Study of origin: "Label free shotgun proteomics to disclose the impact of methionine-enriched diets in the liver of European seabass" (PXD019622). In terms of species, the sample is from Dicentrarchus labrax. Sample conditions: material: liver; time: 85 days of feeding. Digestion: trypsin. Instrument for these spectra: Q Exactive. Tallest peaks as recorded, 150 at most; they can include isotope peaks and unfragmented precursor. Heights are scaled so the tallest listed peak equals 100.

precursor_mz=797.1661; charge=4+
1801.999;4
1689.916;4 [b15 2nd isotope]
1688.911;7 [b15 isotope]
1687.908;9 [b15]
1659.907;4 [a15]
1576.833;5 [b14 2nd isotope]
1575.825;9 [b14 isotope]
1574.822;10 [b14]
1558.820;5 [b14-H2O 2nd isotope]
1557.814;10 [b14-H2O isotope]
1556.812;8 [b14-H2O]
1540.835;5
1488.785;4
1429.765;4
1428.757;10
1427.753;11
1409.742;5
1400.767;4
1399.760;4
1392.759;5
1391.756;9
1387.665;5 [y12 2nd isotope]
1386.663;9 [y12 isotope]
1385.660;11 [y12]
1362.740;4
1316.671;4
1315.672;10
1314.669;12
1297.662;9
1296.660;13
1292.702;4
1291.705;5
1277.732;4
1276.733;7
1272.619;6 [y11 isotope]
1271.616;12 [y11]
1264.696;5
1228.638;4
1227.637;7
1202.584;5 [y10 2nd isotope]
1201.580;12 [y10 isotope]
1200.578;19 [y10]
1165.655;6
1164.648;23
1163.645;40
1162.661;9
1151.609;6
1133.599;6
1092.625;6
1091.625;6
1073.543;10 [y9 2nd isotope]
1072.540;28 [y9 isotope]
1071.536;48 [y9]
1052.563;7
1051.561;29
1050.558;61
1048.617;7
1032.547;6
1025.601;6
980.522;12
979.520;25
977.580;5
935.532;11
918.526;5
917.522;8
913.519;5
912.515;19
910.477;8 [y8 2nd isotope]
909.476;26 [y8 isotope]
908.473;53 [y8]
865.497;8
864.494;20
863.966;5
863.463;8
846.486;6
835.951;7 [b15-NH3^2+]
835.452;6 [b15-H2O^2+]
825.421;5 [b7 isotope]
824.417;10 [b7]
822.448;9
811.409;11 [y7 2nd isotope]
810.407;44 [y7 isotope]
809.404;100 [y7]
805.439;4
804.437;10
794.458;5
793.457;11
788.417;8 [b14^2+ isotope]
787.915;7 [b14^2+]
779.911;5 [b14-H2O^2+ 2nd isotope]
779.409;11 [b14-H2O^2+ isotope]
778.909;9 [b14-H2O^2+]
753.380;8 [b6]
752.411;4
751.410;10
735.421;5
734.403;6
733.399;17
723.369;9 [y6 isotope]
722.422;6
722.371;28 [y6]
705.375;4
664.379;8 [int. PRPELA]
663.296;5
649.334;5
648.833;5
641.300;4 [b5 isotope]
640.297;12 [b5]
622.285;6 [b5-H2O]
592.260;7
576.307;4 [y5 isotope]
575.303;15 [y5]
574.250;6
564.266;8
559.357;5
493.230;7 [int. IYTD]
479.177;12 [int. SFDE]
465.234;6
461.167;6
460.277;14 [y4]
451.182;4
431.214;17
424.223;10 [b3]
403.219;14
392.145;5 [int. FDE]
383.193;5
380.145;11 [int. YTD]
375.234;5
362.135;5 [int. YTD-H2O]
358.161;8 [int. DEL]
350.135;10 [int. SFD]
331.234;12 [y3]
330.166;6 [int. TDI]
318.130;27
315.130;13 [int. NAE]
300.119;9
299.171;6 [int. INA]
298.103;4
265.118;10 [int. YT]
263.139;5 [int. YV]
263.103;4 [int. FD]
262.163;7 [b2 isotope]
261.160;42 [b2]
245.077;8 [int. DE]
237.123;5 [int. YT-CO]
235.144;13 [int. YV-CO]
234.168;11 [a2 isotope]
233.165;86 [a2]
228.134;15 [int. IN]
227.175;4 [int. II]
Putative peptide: FIYTDIAPRPELASIINAEYVSFDELAK
ID confidence: confident
Chemical formula: C148H225N33O45
Theoretical neutral mass: 3184.6332 Da
Precursor error: +0.6 ppm
Intensity explained: 57%
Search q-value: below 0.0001
Source protein: Glyoxylate reductase/hydroxypyruvate reductase (grhprb, A0A8C4IWT2)
Protein's organism: Dicentrarchus labrax
Order not fixed by the main ion series: F1-I2, T4-D5, P8-S14, L26-K28
Probable second peptide in the scan: TTDIIADAAYAILSR, charge 2, m/z 797.43; its peaks: b3 318.130, y3 375.234, b4 431.214, y5 559.357, y6 722.422, y7 793.457, y8 864.494, y9 979.520, y10 1050.558, y11 1163.645, y12 1276.733, y13 1391.756